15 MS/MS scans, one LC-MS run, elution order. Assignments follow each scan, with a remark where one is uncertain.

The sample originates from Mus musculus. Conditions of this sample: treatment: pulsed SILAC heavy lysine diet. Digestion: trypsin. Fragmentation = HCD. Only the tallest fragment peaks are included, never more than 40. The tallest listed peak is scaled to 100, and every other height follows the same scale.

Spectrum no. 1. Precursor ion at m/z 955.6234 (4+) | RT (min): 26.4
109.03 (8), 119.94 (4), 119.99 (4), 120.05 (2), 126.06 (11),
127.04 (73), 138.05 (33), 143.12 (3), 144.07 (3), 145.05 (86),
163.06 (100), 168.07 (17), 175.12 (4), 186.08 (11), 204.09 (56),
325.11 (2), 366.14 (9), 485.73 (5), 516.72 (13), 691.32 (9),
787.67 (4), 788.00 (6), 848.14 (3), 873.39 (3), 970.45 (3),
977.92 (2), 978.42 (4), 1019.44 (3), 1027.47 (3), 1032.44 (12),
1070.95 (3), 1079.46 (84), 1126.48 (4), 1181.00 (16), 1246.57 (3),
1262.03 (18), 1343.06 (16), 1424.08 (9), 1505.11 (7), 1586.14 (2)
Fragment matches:
HexNAc fragment oxonium 138.05
HexNAc fragment oxonium 144.07
HexNAc-2H2O oxonium 168.07
y1 175.12
HexNAc-H2O oxonium 186.08
HexNAc oxonium 204.09
HexHexNAc oxonium 366.14
y8++ 516.72
y5 691.32
Y2+++ 787.67
Y2+++ isotope 788.00
Y0++ 977.92
Y0++ isotope 978.42
y8 1032.44
Y1++ 1079.46
Y2++ 1181.00
y10 1246.57
Y3++ 1262.03
Y4++ 1343.06
Y5++ 1424.08
Leading candidate: YRC[+57.0215]N[+1864.6342]DTIPEDYESHR, 0.90
PTMs: carbamidomethylation on C3 and an N-glycan of composition HexNAc2Hex9 on N4 | Formula: C151H235N27O85S | Precursor error: +0.7 ppm | Explained intensity: 50% | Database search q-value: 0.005 | Precursor neutral mass: 3818.464 Da

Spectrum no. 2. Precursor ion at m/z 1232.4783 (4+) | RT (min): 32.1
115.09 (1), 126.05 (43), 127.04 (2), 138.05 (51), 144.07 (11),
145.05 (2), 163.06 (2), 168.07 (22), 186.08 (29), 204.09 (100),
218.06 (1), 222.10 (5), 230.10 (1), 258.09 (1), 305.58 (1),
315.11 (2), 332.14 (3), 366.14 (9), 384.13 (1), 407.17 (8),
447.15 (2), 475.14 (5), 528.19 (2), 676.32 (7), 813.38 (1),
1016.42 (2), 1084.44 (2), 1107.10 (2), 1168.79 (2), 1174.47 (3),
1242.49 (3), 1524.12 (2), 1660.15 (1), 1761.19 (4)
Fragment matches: nothing assigned
Leading candidate: not identified
Precursor neutral mass: 4925.884 Da

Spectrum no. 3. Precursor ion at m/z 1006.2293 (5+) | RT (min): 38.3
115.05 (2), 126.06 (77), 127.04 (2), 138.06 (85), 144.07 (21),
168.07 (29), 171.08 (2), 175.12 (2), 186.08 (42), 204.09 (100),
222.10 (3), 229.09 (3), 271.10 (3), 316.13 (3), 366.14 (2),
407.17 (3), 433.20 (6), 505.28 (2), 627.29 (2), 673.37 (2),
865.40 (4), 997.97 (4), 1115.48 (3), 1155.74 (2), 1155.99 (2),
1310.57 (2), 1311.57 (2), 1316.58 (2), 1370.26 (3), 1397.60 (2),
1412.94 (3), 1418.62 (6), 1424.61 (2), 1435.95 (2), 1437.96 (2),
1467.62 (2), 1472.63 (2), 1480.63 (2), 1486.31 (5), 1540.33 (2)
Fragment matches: nothing assigned
Leading candidate: none found
Precursor neutral mass: 5026.110 Da

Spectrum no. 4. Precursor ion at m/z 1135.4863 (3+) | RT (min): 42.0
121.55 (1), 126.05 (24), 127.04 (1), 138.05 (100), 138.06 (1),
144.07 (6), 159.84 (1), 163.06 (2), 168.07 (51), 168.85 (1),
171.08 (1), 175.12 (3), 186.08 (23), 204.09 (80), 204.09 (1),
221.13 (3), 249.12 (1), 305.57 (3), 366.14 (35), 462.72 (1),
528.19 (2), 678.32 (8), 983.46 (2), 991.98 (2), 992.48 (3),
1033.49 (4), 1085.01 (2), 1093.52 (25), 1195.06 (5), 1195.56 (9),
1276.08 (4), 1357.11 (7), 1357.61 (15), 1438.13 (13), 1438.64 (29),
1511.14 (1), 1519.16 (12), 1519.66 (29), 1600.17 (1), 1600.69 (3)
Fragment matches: nothing assigned
Leading candidate: no confident match
Precursor neutral mass: 3403.437 Da

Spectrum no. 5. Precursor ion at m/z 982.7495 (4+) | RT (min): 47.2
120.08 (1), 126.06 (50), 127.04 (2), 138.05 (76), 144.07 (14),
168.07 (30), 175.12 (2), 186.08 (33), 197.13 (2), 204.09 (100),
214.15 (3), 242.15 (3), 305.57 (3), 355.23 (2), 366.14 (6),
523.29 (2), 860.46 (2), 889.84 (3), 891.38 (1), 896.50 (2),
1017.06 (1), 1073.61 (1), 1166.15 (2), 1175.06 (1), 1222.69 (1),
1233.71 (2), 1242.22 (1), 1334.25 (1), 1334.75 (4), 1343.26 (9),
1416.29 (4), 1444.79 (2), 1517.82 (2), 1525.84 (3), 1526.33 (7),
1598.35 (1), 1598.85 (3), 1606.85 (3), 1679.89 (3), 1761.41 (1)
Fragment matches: nothing assigned
Leading candidate: unknown
Precursor neutral mass: 3926.969 Da

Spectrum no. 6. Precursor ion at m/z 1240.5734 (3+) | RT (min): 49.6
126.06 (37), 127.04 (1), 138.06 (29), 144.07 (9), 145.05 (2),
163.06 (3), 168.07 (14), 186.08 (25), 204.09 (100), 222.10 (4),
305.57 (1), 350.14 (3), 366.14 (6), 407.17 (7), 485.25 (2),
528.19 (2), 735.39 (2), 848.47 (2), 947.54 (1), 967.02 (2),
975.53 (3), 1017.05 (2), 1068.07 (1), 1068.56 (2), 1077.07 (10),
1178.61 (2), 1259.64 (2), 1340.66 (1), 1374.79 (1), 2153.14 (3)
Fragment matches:
HexNAc fragment oxonium 138.06
HexNAc fragment oxonium 144.07
HexNAc-2H2O oxonium 168.07
HexNAc-H2O oxonium 186.08
HexNAc oxonium 204.09
HexHexNAc oxonium 366.14
y4 485.25
Hex2HexNAc oxonium 528.19
y6 735.39
y7 848.47
y8 947.54
Y0++ 975.53
Y1++ 1077.07
Y2++ 1178.61
Y3++ 1259.64
Y4++ 1340.66
y12 1374.79
Y1 2153.14
Leading candidate: NSFNISNLLVLHLSHNK plus an N-glycan near 1769 Da; its composition is open, taking the precursor as the M+1 isotope peak, 0.90
Precursor neutral mass: 3718.698 Da

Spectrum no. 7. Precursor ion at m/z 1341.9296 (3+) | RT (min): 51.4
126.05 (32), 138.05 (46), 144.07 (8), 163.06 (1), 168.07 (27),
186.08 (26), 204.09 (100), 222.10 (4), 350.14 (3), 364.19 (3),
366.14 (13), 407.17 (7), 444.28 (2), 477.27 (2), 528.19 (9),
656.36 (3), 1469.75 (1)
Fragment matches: nothing assigned
Leading candidate: none found
Precursor neutral mass: 4022.767 Da

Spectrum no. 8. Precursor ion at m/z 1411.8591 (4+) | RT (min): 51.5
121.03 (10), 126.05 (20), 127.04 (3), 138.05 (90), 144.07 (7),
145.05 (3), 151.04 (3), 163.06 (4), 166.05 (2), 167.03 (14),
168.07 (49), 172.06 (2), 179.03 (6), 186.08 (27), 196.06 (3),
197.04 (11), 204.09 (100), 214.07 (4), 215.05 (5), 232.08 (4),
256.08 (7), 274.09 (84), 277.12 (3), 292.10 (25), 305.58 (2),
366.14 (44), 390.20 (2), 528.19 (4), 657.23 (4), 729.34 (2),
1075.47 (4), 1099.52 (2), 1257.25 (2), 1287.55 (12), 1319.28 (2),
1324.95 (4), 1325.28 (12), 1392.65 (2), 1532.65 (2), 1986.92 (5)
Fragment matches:
HexNAc fragment oxonium 138.05
HexNAc fragment oxonium 144.07
HexNAc-2H2O oxonium 168.07
HexNAc-H2O oxonium 186.08
HexNAc oxonium 204.09
NeuAc-H2O oxonium 274.09
b2 277.12
NeuAc oxonium 292.10
HexHexNAc oxonium 366.14
b3 390.20
Hex2HexNAc oxonium 528.19
HexHexNAcNeuAc oxonium 657.23
y7 729.34
y10 1075.47
b9 1099.52
Y0+++ 1257.25
y12 1287.55
Y1+++ 1324.95
Y1+++ isotope 1325.28
Y2+++ 1392.65
b13 1532.65
Y1++ 1986.92
Leading candidate: FELLGC[+57.0215]ELHGC[+57.0215]SEPLGLKN[+1872.6505]NTIPDSQMSASSSYK picked at isotope +2, 0.90
PTMs: carbamidomethylation on C6, carbamidomethylation on C11 and an N-glycan of composition HexNAc3Hex6NeuAc1 on N19 | Formula: C231H369N47O109S3 | Explained intensity: 82% | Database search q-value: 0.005 | Source protein: Lactadherin (Mfge8, P21956) | Precursor neutral mass: 5643.407 Da (M+2 peak)

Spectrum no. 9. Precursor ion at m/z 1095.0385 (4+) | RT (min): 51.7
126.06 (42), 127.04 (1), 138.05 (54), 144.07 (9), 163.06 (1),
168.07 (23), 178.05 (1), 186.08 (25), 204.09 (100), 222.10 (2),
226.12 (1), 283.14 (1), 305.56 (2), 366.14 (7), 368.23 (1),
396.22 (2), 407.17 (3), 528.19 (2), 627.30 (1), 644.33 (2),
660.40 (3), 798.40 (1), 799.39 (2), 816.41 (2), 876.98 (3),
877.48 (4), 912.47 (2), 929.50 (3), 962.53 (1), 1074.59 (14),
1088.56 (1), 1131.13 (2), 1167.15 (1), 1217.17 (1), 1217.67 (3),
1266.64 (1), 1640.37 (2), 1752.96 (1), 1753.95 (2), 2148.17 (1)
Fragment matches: nothing assigned
Leading candidate: no peptide assigned
Precursor neutral mass: 4376.125 Da

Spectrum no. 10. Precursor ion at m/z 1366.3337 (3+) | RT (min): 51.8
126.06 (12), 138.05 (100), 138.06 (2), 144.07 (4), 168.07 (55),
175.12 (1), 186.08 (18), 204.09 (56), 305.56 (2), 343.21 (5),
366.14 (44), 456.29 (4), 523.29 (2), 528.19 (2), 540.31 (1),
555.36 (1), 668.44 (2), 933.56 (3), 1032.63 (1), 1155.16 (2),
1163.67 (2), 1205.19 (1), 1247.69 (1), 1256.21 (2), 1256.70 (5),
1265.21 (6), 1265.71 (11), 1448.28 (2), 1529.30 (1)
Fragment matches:
HexNAc fragment oxonium 138.05
HexNAc fragment oxonium 144.07
HexNAc-2H2O oxonium 168.07
y1 175.12
HexNAc-H2O oxonium 186.08
HexNAc oxonium 204.09
y3 343.21
HexHexNAc oxonium 366.14
y4 456.29
b5-NH3 523.29
Hex2HexNAc oxonium 528.19
b5 540.31
y5 555.36
y6 668.44
y9 933.56
y10 1032.63
Y0++ 1163.67
Y1++ 1265.21
Y1++ isotope 1265.71
Leading candidate: QLINALQINNTAVGHALVLPAR with an N-glycan of about 1769 Da, composition not settled, taking the precursor as the M+2 isotope peak, 0.90
Precursor neutral mass: 4095.979 Da

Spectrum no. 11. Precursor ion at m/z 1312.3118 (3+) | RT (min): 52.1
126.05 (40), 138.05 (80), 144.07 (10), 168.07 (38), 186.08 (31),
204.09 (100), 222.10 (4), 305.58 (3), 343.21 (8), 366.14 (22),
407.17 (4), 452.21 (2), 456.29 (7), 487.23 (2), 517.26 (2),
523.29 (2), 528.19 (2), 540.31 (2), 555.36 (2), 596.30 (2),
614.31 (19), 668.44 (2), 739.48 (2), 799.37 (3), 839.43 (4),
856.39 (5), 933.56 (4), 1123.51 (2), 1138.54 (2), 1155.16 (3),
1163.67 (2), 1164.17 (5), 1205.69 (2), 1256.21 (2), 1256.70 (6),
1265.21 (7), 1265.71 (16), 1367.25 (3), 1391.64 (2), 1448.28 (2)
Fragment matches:
HexNAc fragment oxonium 138.05
HexNAc fragment oxonium 144.07
HexNAc-2H2O oxonium 168.07
HexNAc-H2O oxonium 186.08
HexNAc oxonium 204.09
y3 343.21
HexHexNAc oxonium 366.14
y4 456.29
b5-NH3 523.29
Hex2HexNAc oxonium 528.19
b5 540.31
y5 555.36
y6 668.44
y7 739.48
y9 933.56
Y0++ 1163.67
Y0++ isotope 1164.17
Y1++ 1265.21
Y1++ isotope 1265.71
Leading candidate: QLINALQINNTAVGHALVLPAR with an N-glycan of about 1607 Da, composition not settled, taking the precursor as the M+2 isotope peak, 0.90
Precursor neutral mass: 3933.914 Da

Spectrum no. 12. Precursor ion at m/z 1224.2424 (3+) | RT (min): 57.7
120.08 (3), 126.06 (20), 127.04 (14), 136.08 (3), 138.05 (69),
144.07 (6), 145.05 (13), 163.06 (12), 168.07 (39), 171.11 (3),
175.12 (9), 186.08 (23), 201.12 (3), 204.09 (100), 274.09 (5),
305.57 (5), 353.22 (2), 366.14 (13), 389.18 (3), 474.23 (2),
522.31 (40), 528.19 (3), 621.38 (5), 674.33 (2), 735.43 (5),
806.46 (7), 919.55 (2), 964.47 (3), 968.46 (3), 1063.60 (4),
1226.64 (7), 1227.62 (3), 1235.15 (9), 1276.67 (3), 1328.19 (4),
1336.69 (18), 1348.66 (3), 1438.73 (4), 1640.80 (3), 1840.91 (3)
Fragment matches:
Imm-F 120.08
HexNAc fragment oxonium 138.05
HexNAc fragment oxonium 144.07
HexNAc-2H2O oxonium 168.07
b2 171.11
y1 175.12
HexNAc-H2O oxonium 186.08
internal LS 201.12
HexNAc oxonium 204.09
b4-H2O 353.22
HexHexNAc oxonium 366.14
y4 522.31
Hex2HexNAc oxonium 528.19
y5 621.38
y6 735.43
y7 806.46
y8 919.55
y10 1063.60
Y0++ 1235.15
Y1++ 1336.69
Leading candidate: LGLSFNSITVMENGSLANVPHLR carrying about 1200 Da of N-glycan of unsettled composition, taking the precursor as the M+1 isotope peak, 0.90
Precursor neutral mass: 3669.705 Da

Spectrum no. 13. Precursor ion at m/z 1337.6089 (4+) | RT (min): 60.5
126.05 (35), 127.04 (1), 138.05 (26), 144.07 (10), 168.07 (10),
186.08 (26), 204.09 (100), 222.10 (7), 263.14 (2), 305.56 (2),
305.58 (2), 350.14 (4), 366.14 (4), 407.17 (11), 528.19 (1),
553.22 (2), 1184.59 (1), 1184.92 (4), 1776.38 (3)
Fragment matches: nothing assigned
Leading candidate: no confident match
Precursor neutral mass: 5346.406 Da

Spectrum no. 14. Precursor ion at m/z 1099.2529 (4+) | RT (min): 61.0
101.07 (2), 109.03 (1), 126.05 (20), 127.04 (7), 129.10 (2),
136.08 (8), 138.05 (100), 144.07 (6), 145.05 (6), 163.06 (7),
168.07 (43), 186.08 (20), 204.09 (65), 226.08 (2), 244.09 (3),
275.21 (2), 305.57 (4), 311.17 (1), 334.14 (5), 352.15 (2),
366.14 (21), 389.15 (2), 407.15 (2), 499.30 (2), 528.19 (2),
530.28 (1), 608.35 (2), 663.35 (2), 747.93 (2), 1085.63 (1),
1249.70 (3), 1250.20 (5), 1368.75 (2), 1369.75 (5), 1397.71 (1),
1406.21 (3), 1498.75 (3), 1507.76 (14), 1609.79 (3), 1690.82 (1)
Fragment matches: nothing assigned
Leading candidate: no peptide assigned
Precursor neutral mass: 4392.982 Da

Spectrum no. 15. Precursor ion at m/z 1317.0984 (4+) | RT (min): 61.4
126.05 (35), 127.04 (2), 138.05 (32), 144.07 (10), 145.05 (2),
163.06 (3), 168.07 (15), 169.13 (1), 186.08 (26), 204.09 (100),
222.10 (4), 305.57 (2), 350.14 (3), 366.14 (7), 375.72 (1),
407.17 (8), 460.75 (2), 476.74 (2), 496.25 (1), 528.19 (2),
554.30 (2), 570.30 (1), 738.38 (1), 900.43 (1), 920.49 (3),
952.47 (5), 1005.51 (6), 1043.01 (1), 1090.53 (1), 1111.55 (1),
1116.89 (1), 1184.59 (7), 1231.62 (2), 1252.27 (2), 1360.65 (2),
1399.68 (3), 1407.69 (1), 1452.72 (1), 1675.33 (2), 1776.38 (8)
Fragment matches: nothing assigned
Leading candidate: unidentified
Precursor neutral mass: 5264.364 Da